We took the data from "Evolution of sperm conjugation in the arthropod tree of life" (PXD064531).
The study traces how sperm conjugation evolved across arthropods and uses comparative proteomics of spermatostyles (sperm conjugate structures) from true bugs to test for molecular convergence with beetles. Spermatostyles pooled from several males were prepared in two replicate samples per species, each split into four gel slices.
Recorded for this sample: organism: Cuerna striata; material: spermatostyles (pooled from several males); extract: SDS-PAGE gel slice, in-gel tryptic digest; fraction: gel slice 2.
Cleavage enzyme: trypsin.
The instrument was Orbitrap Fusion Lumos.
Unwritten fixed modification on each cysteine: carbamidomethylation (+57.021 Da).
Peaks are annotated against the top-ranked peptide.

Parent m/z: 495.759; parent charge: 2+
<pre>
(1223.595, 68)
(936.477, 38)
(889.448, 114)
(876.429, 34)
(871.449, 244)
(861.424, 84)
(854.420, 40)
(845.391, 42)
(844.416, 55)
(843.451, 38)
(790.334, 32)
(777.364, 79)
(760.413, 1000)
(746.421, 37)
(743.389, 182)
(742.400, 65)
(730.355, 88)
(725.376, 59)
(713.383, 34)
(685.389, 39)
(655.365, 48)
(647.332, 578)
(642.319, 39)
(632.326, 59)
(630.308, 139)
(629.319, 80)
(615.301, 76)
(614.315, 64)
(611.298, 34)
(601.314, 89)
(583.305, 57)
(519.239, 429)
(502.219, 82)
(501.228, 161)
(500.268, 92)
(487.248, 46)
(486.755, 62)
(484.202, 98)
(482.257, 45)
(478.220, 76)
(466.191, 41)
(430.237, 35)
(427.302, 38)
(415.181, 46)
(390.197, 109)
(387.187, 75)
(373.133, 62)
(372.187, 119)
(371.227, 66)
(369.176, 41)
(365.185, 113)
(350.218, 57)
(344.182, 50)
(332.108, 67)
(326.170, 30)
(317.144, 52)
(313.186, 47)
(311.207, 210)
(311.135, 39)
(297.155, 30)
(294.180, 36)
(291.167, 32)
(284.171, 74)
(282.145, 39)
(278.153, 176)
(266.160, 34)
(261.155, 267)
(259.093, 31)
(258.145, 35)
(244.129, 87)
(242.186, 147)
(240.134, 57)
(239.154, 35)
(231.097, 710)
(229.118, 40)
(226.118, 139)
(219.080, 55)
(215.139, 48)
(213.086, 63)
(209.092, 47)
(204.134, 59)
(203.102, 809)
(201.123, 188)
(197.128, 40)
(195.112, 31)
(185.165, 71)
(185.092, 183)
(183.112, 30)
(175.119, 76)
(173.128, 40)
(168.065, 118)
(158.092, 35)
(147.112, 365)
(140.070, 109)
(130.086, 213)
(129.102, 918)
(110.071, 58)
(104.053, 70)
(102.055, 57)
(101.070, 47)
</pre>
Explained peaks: 102.06: E immonium, 129.10: y1-H2O, 130.09: y1-NH3, 147.11: y1, 203.10: a2, 213.09: b2-H2O, 231.10: b2, 240.13: int(KE-H2O), 242.19: int(LK), 244.13: y2-NH3, 258.15: int(KE), 259.09: int(EE), 261.16: y2, 326.17: b3-H2O, 344.18: b3, 369.18: int(KEE-H2O), 371.23: int(ELK), 372.19: y3-H2O, 373.13: int(EEN), 387.19: int(KEE), 390.20: y3, 486.76: precursor-H2O²⁺, 487.25: precursor-NH3²⁺, 500.27: int(ELKE), 501.23: y4-H2O, 502.22: y4-NH3, 519.24: y4, 583.31: b5-H2O, 601.31: b5, 629.32: y5-H2O, 630.31: y5-NH3, 647.33: y5, 730.36: b6, 742.40: y6-H2O, 743.39: y6-NH3, 760.41: y6, 844.42: b7, 871.45: y7-H2O, 889.45: y7
Best candidate: TELKEENK [firm]
Mods: none | Calculated mass: 989.5029 Da | Explained intensity: 67% | Bond coverage: 7 of 7 | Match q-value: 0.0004 | Neutral mass: 989.503 Da | Peptide ends: one end was not made by the enzyme | Residues the ladder does not order: none